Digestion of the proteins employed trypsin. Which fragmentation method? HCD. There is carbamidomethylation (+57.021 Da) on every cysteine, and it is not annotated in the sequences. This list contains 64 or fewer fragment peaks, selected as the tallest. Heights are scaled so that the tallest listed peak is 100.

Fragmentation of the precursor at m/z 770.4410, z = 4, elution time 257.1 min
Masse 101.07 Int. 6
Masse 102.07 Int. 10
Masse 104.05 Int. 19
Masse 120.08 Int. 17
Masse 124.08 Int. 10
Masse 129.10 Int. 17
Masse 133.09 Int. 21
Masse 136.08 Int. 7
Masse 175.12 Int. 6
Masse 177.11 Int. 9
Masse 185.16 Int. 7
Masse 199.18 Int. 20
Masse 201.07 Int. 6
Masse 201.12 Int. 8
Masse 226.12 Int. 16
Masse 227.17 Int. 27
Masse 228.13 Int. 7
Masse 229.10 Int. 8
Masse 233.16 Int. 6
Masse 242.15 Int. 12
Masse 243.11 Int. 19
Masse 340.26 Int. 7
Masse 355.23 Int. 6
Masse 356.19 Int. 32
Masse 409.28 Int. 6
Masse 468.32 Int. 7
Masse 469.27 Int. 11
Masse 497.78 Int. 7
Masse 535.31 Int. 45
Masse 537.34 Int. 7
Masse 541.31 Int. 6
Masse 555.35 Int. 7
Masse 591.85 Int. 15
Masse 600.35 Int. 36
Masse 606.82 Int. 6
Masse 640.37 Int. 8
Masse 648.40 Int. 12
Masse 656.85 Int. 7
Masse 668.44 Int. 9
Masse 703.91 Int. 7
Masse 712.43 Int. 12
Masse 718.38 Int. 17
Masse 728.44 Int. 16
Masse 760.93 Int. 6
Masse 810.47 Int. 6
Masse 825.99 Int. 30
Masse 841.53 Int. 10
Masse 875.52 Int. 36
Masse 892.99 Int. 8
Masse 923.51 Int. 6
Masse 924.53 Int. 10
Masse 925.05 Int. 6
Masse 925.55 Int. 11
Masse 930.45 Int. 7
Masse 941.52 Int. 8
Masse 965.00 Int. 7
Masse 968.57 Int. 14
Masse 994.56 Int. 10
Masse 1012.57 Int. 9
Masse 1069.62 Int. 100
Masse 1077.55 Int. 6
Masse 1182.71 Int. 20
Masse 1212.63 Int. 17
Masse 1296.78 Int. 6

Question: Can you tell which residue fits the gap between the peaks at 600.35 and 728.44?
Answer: With a residue mass of 128.09, lysine (K) matches the gap of 128.09.

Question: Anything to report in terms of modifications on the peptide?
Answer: None to report.

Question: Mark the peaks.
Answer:
ion	m/z
immonium Q	101.07
immonium M	104.05
y(1)	175.12
a(2)	199.18
SI internal	201.12
b(2)	227.17
LN internal	228.13
PM internal	229.10
LQ internal	242.15
NQ internal	243.11
b(3)	340.26
LLQ internal	355.23
LNQ internal	356.19
b(4)	468.32
LNQL internal	469.27
y(9)^2	535.31
b(5)-H2O	537.34
b(5)	555.35
y(10)^2	591.85
y(5)	600.35
y(11)^2	648.40
y(12)-NH3^2	703.91
y(12)^2	712.43
y(6)	728.44
y(13)-NH3^2	760.93
y(14)^2	825.99
y(7)	841.53
y(15)^2	875.52
y(16)^2	925.05
y(16)^2 M+1	925.55
b(9)	941.52
y(17)^2	968.57
b(10)-H2O	994.56
b(10)	1012.57
y(9)	1069.62
y(10)	1182.71
b(12)-H2O	1212.63

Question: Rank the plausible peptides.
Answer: LLLQSIGESAMSVVLNQLLPMIKPVTQR - firm, 99%

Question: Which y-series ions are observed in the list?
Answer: y1, y5, y6, y7, y9, y10, y11, y12, y14, y15, y16 and y17.

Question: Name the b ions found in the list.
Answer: b2, b3, b4, b5, b9 and b10.